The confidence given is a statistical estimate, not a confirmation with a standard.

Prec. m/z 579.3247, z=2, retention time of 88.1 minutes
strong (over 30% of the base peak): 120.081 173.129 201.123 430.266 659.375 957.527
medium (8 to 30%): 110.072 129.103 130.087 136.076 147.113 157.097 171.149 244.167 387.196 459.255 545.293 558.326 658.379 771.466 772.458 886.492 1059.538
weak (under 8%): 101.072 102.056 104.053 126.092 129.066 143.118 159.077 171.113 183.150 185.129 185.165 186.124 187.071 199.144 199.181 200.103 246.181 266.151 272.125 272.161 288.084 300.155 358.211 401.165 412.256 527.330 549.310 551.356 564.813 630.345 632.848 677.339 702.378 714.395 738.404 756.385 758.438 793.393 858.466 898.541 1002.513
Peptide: SLADILDPSVK
P(correct): 99%
PTMs: none
Molecular formula: C51H88N12O18
Monoisotopic mass: 1156.6340 Da
Error: +0.8 ppm
Share of listed intensity explained: 58%
Protein: Protein Shroom2 (Shroom2, A2ALU4)
Residues: 1197-1207
Order taken from the database: S1-L2, P8-S9
Ions assigned: 129.103 is y1-H2O; 130.087 is y1-NH3; 147.113 is y1; 159.077 is internal AD-CO; 173.129 is a2; 185.129 is internal LA; 187.071 is internal AD; 201.123 is b2; 244.167 is a3; 246.181 is y2; 272.161 is b3; 300.155 is internal LAD; 412.256 is y4-H2O; 430.266 is y4; 545.293 is y5; 658.379 is y6; 771.466 is y7; 886.492 is y8; 957.527 is y9

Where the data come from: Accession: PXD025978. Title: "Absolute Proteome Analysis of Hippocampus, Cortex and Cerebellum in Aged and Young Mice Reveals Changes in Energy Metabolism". Taxon: Mus musculus. The sample was digested using trypsin. Spectra were acquired by HCD fragmentation; the instrument was Q Exactive HF.